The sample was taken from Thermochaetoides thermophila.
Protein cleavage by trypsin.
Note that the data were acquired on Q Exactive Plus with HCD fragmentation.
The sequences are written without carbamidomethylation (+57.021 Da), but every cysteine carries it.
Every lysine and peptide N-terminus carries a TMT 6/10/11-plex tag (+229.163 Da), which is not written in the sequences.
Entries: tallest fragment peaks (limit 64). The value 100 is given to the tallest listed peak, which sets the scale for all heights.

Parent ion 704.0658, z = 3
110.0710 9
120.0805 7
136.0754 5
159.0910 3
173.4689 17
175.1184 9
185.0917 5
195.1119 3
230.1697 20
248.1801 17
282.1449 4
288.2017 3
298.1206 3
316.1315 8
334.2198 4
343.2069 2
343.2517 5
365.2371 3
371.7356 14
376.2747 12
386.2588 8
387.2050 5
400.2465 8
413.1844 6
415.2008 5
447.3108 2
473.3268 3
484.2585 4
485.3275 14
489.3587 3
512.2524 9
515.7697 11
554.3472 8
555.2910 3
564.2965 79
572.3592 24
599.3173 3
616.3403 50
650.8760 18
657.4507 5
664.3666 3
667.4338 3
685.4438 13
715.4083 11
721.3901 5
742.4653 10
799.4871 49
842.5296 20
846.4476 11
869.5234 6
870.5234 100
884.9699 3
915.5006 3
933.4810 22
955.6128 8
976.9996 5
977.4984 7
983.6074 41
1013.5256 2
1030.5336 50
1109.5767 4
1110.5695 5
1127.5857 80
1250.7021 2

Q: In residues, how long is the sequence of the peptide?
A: Length: 20 residues.

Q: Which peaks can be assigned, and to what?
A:
m/z 175.1184: y1
m/z 616.3403: y6
m/z 715.4083: y7
m/z 846.4476: y8
m/z 933.4810: y9
m/z 1030.5336: y10
m/z 515.7697: y10^2
m/z 1127.5857: y11
m/z 564.2965: y11^2
m/z 386.2588: b2
m/z 485.3275: b3
m/z 572.3592: b4
m/z 685.4438: b5
m/z 742.4653: b6
m/z 799.4871: b7
m/z 870.5234: b8
m/z 983.6074: b9
m/z 599.3173: y6-17
m/z 1109.5767: y11-18
m/z 1110.5695: y11-17
m/z 555.2910: y11-18^2
m/z 554.3472: b4-18
m/z 667.4338: b5-18
m/z 657.4507: a5
m/z 842.5296: a8
m/z 955.6128: a9
m/z 185.0917: PS internal
m/z 195.1119: PP internal
m/z 282.1449: PPS internal
m/z 298.1206: PSM-18 internal
m/z 316.1315: PSM internal
m/z 413.1844: PPSM internal
m/z 415.2008: PSMV internal
m/z 512.2524: PPSMV internal
m/z 230.1697: cleaved tag

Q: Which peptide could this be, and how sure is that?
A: GVVSIGGALPPSMVPSVSAR
Conf.: 0.99
Alternatives: none found

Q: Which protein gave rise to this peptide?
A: Phospholipase/carboxylesterase/thioesterase domain-containing protein (CTHT_0066650, G0SGK4, Chaetomium thermophilum), residues 197 to 216.

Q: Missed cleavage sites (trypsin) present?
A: There are none.